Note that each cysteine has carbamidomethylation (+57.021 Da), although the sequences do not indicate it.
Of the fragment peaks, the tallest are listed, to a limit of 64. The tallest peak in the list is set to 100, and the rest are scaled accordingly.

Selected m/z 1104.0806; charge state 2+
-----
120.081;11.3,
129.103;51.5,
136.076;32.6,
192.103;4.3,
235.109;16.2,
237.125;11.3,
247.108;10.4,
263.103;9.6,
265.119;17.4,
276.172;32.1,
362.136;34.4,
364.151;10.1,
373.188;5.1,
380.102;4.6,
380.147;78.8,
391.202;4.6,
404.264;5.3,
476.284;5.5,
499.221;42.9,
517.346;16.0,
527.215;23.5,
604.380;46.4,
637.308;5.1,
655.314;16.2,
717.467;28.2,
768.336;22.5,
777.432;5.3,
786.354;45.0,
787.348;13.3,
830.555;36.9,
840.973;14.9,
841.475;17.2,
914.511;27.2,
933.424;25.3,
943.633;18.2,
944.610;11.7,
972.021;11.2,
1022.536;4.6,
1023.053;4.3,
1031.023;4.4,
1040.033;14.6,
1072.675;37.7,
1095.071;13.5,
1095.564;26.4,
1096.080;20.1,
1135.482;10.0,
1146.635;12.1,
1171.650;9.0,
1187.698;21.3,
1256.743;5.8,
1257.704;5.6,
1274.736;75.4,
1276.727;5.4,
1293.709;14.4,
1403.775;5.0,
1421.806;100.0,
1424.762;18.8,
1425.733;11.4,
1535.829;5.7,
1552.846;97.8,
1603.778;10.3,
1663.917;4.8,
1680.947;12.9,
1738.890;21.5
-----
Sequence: YTDFKMFSDEILLSLTRK (prob. 0.99)
Taxon: Homo sapiens
Residues whose order the peaks leave open: T16-R17
Fragment ions: 120.081 -> imm F; 129.103 -> y1-H2O+; 136.076 -> imm Y; 235.109 -> int(FS); 237.125 -> a2+; 247.108 -> b2-H2O+; 263.103 -> int(DF); 265.119 -> b2+; 276.172 -> int(FK); 362.136 -> b3-H2O+; 364.151 -> int(TDF); 380.147 -> b3+; 391.202 -> int(DFK); 404.264 -> y3+; 499.221 -> a4+; 517.346 -> y4+; 527.215 -> b4+; 604.380 -> y5+; 637.308 -> b5-H2O+; 655.314 -> b5+; 717.467 -> y6+; 768.336 -> b6-H2O+; 786.354 -> b6+; 830.555 -> y7+; 840.973 -> y14++; 841.475 -> y14++ iso1; 914.511 -> y15++; 933.424 -> b7+; 943.633 -> y8+; 972.021 -> y16++; 1022.536 -> y17++; 1031.023 -> b17++; 1072.675 -> y9+; 1095.071 -> precursor-H2O++; 1095.564 -> precursor-NH3++; 1135.482 -> b9+; 1187.698 -> y10+; 1257.704 -> y11-NH3+; 1274.736 -> y11+; 1421.806 -> y12+; 1535.829 -> y13-NH3+; 1552.846 -> y13+; 1603.778 -> b13+; 1663.917 -> y14-NH3+; 1680.947 -> y14+

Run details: Sample organism: Homo sapiens. Peptides were generated by digestion with trypsin. For these spectra the fragmentation method was HCD.